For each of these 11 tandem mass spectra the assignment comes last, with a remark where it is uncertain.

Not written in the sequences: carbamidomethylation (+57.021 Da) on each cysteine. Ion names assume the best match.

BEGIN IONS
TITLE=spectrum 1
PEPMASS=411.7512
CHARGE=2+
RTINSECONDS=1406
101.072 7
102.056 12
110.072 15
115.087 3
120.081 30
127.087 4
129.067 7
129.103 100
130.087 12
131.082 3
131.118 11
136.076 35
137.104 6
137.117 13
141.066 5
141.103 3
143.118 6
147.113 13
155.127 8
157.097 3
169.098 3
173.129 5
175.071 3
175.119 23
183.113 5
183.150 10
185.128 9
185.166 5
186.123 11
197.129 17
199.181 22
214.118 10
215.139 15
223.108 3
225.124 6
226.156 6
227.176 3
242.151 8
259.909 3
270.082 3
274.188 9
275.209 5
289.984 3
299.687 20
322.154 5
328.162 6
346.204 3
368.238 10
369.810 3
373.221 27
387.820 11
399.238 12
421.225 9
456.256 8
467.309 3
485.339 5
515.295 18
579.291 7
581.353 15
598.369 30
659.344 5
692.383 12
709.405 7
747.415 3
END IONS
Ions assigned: 155.127 [y(1) +K[Label:13C(6)15N(2)]], 368.238 [y(3) +NV], 467.309 [y(4) +V], 581.353 [y(5) +N], 709.405 [y(6) +Q], 242.151 [b(2) +IQ], 137.117 [y(1)-H2O], 692.383 [y(6)-NH3], 225.124 [b(2)-NH3], 101.072 [Imm-Q]
Leading candidate: IQNVNVK[Label:13C(6)15N(2)]
Confidence in the match: 85%
PTMs: a heavy SILAC label on K7 | Precursor mass error: +3.4 ppm | From protein: Protein ELYS (AHCTF1, Q8WYP5) | Measured neutral mass: 821.488 Da

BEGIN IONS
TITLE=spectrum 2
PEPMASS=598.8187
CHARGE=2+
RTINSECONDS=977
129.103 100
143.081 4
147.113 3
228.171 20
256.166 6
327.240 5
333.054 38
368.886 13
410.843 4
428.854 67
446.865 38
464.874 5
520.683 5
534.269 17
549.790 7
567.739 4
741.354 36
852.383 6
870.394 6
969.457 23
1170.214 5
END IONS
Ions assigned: 147.113 [y(1) +K], 741.354 [y(7)], 870.394 [y(8) +E], 969.457 [y(9) +V], 228.171 [b(2) +VK], 327.240 [b(3) +V], 129.103 [y(1)-H2O], 852.383 [y(8)-H2O]
Leading candidate: VKVEPSHDASK
Confidence in the match: 90%
PTMs: none | Precursor mass error: +2.6 ppm | Measured neutral mass: 1195.623 Da

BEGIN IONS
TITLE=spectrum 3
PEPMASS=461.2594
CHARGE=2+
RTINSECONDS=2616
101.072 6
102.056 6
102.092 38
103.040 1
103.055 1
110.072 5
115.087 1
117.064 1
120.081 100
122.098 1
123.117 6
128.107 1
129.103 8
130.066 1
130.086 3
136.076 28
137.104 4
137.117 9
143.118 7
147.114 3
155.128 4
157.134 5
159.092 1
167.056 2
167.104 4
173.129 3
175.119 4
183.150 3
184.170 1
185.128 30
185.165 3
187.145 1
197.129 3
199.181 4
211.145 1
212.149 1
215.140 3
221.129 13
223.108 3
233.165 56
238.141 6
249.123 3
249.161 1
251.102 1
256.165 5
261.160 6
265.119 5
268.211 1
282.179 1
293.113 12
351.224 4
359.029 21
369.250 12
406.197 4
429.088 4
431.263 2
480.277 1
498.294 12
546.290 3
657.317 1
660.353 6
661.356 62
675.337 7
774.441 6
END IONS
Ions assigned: 185.128 [y(1) +R[Label:13C(6)15N(4)]], 256.165 [y(2) +A], 369.250 [y(3) +I], 498.294 [y(4) +E], 661.356 [y(5) +Y], 774.441 [y(6) +I], 261.160 [b(2) +FI], 480.277 [y(4)-H2O], 233.165 [a(2)], 265.119 [internal-YE-CO], 293.113 [internal-YE], 406.197 [internal-IYE], 102.056 [Imm-E], 120.081 [Imm-F], 136.076 [Imm-Y]
Leading candidate: FIYEIAR[Label:13C(6)15N(4)]
Confidence in the match: 99%
PTMs: a heavy SILAC label on R7 | Precursor mass error: +5.1 ppm | From protein: Alpha-fetoprotein (AFP, P02771) | Measured neutral mass: 920.504 Da

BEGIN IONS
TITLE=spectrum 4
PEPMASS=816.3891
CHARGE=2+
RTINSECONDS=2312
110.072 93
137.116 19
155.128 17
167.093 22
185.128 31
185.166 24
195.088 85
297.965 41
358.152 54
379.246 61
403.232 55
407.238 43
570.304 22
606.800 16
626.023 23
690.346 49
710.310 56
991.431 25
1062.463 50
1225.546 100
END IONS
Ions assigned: 185.128 [y(1) +R[Label:13C(6)15N(4)]], 403.232 [y(3) +AF], 690.346 [y(6) +ATD], 991.431 [y(9) +GED], 1062.463 [y(10) +A], 1225.546 [y(11) +Y], 710.310 [y(13)²⁺ +GH], 407.238 [b(4)], 570.304 [b(5) +Y], 185.166 [a(2)], 379.246 [a(4)], 167.093 [internal-GH-CO], 195.088 [internal-GH], 358.152 [internal-GHY], 110.072 [Imm-H]
Leading candidate: VIGHYAGEDATDAFR[Label:13C(6)15N(4)]
Confidence in the match: 99%
PTMs: a heavy SILAC label on R15 | Precursor mass error: +1.3 ppm | From protein: Acyl-CoA 6-desaturase (FADS2, O95864) | Measured neutral mass: 1630.764 Da

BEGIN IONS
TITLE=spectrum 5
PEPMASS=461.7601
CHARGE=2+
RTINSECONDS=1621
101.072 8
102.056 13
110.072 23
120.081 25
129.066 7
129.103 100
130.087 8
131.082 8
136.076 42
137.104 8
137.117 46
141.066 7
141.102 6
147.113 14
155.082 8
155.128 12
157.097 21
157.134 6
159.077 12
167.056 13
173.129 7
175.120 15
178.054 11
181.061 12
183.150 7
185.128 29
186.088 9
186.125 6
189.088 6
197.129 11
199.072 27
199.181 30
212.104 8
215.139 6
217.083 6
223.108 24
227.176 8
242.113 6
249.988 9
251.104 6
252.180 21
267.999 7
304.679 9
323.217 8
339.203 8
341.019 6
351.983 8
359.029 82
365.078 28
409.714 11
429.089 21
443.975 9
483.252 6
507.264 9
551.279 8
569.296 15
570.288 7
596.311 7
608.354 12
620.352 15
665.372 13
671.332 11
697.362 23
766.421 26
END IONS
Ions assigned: 155.128 [y(1) +K[Label:13C(6)15N(2)]], 608.354 [y(5)], 304.679 [y(5)²⁺], 665.372 [y(6) +G], 766.421 [y(7) +T], 157.097 [b(2) +GV], 137.117 [y(1)-H2O], 129.103 [a(2)], 102.056 [Imm-E]
Leading candidate: GVTGPNIEK[Label:13C(6)15N(2)]
Confidence in the match: 55%
Measured neutral mass: 921.506 Da

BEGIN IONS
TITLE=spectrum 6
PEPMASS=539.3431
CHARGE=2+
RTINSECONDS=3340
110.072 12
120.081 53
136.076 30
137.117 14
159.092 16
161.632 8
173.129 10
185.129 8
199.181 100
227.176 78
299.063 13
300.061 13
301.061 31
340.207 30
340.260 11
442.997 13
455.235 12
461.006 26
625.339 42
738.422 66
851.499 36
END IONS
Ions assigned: 340.207 [y(4)], 455.235 [y(5) +D], 625.339 [y(7) +GL], 738.422 [y(8) +L], 227.176 [b(2) +IL], 340.260 [b(3) +I], 137.117 [y(1)-H2O], 199.181 [a(2)]
Leading candidate: ILILGLDGAGK[Label:13C(6)15N(2)]
Confidence in the match: 99%
PTMs: a heavy SILAC label on K11 | Precursor mass error: +2.9 ppm | From protein: ADP-ribosylation factor-like protein 1 (ARL1, P40616) | Measured neutral mass: 1076.672 Da

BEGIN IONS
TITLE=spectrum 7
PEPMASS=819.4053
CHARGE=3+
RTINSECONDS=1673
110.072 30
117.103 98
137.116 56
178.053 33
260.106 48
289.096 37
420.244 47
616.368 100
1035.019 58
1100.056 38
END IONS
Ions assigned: 420.244 [y(3) +HQK[Label:13C(6)15N(2)]], 616.368 [y(5) +PV], 1035.019 [y(18)²⁺], 260.106 [b(2) +VC], 137.116 [y(1)-H2O], 289.096 [internal-CQ], 110.072 [Imm-H]
Leading candidate: VCQASQLQGQK[Label:13C(6)15N(2)]EESCVPVHQK[Label:13C(6)15N(2)]
Confidence in the match: 60%
Measured neutral mass: 2455.194 Da

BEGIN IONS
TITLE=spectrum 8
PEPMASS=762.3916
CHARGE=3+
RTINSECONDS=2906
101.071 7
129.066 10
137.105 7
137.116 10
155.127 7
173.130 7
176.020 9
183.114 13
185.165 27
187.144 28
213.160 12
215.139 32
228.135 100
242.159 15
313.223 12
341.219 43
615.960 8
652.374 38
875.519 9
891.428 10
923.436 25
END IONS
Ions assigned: 155.127 [y(1) +K[Label:13C(6)15N(2)]], 242.159 [y(2) +S], 652.374 [y(6)], 875.519 [y(8) +SK[Label:13C(6)15N(2)]], 923.436 [y(16)²⁺], 129.066 [b(2) +GA], 228.135 [b(3) +V], 341.219 [b(4) +L], 137.116 [y(1)-H2O], 101.071 [a(2)], 313.223 [a(4)], 185.165 [internal-VL-CO], 213.160 [internal-VL]
Leading candidate: GAVLVCDM[Oxidation]SSNFLSK[Label:13C(6)15N(2)]PVDVSK[Label:13C(6)15N(2)]
Confidence in the match: 90%
PTMs: oxidation on M8, a heavy SILAC label on K15 and a heavy SILAC label on K21 | Precursor mass error: +5.1 ppm | From protein: Phosphoserine aminotransferase (PSAT1, Q9Y617) | Measured neutral mass: 2284.153 Da

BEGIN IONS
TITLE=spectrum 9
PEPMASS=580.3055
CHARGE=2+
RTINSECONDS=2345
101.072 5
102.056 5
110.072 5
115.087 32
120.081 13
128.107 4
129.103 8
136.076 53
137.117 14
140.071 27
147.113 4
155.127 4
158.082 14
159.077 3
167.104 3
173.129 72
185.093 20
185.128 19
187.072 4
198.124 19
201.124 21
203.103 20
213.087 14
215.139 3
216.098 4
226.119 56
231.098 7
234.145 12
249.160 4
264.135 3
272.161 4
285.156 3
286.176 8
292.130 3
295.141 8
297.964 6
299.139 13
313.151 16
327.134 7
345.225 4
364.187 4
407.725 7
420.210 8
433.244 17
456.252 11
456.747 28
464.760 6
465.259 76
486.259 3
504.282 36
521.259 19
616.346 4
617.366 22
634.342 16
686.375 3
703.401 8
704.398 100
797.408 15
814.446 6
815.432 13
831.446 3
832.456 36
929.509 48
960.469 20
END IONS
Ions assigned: 185.128 [y(1) +R[Label:13C(6)15N(4)]], 286.176 [y(2) +T], 433.244 [y(3) +F], 504.282 [y(4) +A], 617.366 [y(5) +L], 704.398 [y(6) +S], 832.456 [y(7) +Q], 929.509 [y(8) +P], 465.259 [y(8)²⁺], 231.098 [b(2) +ET], 814.446 [y(7)-H2O], 815.432 [y(7)-NH3], 407.725 [y(7)-H2O²⁺], 456.252 [y(8)-H2O²⁺], 456.747 [y(8)-NH3²⁺], 213.087 [b(2)-H2O], 102.056 [a(1)], 203.103 [a(2)], 173.129 [internal-SL-CO], 198.124 [internal-PQ-CO], 201.124 [internal-SL], 216.098 [internal-QS], 226.119 [internal-PQ], 272.161 [internal-SLA], 295.141 [internal-PQS-H2O], 313.151 [internal-PQS], 101.072 [Imm-Q], 120.081 [Imm-F]
Leading candidate: ETPQSLAFTR[Label:13C(6)15N(4)]
Confidence in the match: 99%
PTMs: a heavy SILAC label on R10 | Precursor mass error: +4.8 ppm | From protein: Tight junction protein 2 (TJP2, Q9UDY2) | Measured neutral mass: 1158.596 Da

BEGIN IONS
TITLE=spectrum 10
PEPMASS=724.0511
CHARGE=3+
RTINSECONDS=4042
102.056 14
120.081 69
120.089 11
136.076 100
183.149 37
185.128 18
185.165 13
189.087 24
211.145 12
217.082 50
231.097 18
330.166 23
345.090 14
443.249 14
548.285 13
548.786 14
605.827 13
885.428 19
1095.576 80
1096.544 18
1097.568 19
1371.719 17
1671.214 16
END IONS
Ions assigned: 885.428 [y(7)], 1095.576 [y(9) +PL], 548.285 [y(9)²⁺], 1371.719 [y(11) +YL], 217.082 [b(2) +SE], 330.166 [b(3) +L], 443.249 [b(4) +L], 189.087 [a(2)], 183.149 [internal-LP-CO], 211.145 [internal-LP], 231.097 [internal-TE], 102.056 [Imm-E], 136.076 [Imm-Y], 548.786 [y(9)²⁺+i]
Leading candidate: SELLVEQYLPLTEEELEK[Label:13C(6)15N(2)]
Confidence in the match: 90%
PTMs: a heavy SILAC label on K18 | Precursor mass error: +6.0 ppm | From protein: Perilipin-2 (PLIN2, Q99541) | Measured neutral mass: 2169.131 Da

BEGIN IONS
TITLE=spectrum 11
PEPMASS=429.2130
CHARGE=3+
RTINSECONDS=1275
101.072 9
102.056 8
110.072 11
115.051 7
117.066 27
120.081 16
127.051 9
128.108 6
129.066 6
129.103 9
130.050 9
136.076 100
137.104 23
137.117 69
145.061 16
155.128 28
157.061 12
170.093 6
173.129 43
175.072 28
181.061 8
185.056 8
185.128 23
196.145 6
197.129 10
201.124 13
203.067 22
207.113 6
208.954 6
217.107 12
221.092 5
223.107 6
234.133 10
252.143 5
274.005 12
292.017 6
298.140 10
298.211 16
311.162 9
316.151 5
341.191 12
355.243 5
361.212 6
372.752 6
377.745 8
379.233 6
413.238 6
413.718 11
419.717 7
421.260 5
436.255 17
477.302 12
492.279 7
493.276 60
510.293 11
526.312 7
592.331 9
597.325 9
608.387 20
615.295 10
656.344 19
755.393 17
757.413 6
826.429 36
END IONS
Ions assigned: 155.128 [y(1) +K[Label:13C(6)15N(2)]], 341.191 [y(3) +GE], 477.302 [y(4) +K[Label:13C(6)15N(2)]], 592.331 [y(5) +D], 755.393 [y(6) +Y], 826.429 [y(7) +A], 413.718 [y(7)²⁺], 145.061 [b(2) +GS], 137.117 [y(1)-H2O], 127.051 [b(2)-H2O], 117.066 [a(2)], 298.140 [internal-DSI-H2O], 316.151 [internal-DSI], 102.056 [Imm-E], 136.076 [Imm-Y]
Leading candidate: GSDSIAYDK[Label:13C(6)15N(2)]GEK[Label:13C(6)15N(2)]
Confidence in the match: 99%
PTMs: a heavy SILAC label on K9 and a heavy SILAC label on K12 | Precursor mass error: +0.2 ppm | From protein: Alpha-adducin (ADD1, P35611) | Measured neutral mass: 1284.617 Da

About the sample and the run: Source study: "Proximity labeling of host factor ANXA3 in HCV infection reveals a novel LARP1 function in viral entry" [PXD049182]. Sample details: organism: Homo sapiens; hepatitis C virus; strain: Huh7.5; material: cell lysate streptavidin pull-down; extract: biotinylated proteins, streptavidin enrichment, in-gel trypsin digest. Proteolysis: trypsin. Run on Q Exactive, fragmented with HCD.